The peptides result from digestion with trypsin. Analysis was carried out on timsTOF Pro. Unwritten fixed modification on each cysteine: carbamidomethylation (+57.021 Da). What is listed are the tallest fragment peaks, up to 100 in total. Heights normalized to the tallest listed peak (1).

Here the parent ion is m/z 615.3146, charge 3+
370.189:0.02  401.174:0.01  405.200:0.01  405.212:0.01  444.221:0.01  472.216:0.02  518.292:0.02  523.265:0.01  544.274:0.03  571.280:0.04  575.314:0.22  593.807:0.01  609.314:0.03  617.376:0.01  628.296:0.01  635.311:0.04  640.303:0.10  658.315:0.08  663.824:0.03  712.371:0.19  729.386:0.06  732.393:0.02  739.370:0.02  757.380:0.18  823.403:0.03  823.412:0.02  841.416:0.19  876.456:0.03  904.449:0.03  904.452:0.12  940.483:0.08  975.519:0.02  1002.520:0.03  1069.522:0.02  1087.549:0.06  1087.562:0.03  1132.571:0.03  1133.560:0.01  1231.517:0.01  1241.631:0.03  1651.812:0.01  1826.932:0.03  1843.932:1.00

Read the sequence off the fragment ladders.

Precursor: m/z 615.3146; charge: 3+; neutral mass: 1842.922 Da.

y series, read from the C-terminus, beginning at water plus a proton (19.018):
y? 405.212: +386.194 = an unread stretch
y? 518.292: +113.080 = L/I
y? 575.314: +57.022 = G
y? 712.371: +137.057 = H
y? 841.416: +129.045 = E
y? 940.483: +99.067 = V
y? 1087.549: +147.066 = F
The last y ion falls 756.38 short of MH+, which corresponds to an unread stretch

Start at 1.007 (a proton) and follow the b series from the N-terminus:
b? 401.174: +400.167 = an unread stretch
b? 472.216: +71.042 = A
b? 571.280: +99.064 = V
b? 658.315: +87.035 = S
b? 757.380: +99.065 = V
b? 904.452: +147.072 = F
b? 1132.571: +228.119 = a gap that fits D + L/I, or E + V (order open)

Partial sequence: <gap 400.167>AVSVFVEHGL<gap 386.194>. Mass does not tell L from I, so L stands for either.

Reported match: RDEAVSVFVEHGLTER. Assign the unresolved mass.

400.167 = RDE (calculated 400.171)
386.194 = TER (calculated 386.191)
Calculated mass 1842.922 Da; observed 1842.922 Da.

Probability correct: 0.99
Peak labels:
y3: 405.212
y4: 518.292
y5: 575.314
y6: 712.371
y7: 841.416
y8: 940.483
y9: 1087.549
y9²⁺: 544.274
y10²⁺: 593.807
b3: 401.174
b4: 472.216
b5: 571.280
b6: 658.315
b7: 757.380
b8: 904.452
b10: 1132.571
b11²⁺: 635.311
b12²⁺: 663.824
y7-H2O: 823.403
b6-H2O: 640.303
b7-H2O: 739.370
b7-H2O²⁺: 370.189
b8-NH3²⁺: 444.221
b15-H2O: 1651.812
a7: 729.386
a8: 876.456
precursor-H2O³⁺: 609.314
precursor: 1843.932